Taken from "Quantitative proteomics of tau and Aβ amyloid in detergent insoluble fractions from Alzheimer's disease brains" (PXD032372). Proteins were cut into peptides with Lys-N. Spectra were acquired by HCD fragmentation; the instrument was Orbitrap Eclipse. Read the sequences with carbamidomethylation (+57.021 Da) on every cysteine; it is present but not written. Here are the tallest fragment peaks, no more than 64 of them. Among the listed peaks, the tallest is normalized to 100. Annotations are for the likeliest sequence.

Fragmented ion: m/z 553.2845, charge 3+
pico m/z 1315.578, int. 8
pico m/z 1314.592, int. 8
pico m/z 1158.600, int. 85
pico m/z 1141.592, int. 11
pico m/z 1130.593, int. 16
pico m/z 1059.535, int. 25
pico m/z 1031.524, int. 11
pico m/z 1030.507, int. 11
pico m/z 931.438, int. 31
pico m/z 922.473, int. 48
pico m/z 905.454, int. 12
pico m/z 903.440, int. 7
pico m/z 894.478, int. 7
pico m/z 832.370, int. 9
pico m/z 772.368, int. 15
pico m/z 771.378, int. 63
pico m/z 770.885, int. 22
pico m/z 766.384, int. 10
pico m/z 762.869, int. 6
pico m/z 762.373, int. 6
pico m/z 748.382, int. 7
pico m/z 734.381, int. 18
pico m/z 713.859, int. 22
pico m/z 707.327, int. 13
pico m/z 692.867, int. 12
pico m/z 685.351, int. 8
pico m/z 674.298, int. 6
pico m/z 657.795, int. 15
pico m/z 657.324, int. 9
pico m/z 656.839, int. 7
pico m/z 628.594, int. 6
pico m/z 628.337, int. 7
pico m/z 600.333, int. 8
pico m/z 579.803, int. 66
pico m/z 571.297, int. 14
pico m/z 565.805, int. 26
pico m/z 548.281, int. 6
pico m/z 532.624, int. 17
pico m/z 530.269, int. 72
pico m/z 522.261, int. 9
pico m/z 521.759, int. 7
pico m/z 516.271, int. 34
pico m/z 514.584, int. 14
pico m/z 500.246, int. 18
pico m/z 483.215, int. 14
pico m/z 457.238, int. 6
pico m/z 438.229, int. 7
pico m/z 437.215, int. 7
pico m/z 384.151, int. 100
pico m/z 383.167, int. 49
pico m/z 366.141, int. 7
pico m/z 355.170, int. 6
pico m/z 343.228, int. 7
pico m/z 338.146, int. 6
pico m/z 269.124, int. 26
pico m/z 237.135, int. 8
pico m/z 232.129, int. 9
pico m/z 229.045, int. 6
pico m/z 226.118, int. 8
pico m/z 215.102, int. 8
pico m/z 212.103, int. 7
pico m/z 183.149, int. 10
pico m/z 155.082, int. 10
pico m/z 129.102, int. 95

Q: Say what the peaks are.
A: 232.129 [y2 +NV], 500.246 [y6], 437.215 [y9^2 +HHV], 600.333 [b6], 922.473 [b9 +NAH], 1059.535 [b10 +H], 530.269 [b10^2], 1158.600 [b11 +V], 579.803 [b11^2], 656.839 [b13^2 +PG], 685.351 [b14^2 +G], 713.859 [b15^2 +G], 770.885 [b16^2 +N], 215.102 [y2-NH3], 483.215 [y6-NH3], 707.327 [y15-NH3^2], 905.454 [b9-NH3], 521.759 [b10-NH3^2], 762.373 [b16-NH3^2], 894.478 [a9], 212.103 [int. PGG], 269.124 [int. PGGG], 383.167 [int. PGGGN], 522.261 [b10-NH3^2 isotope], 762.869 [b16-NH3^2 isotope]

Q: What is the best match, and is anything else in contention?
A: KVGSLDNAHHVPGGGNV (0.99)

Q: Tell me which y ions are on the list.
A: y2, y6 and y9.

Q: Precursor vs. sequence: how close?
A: Using the theoretical m/z of 553.2850, one obtains an error of -0.9 ppm.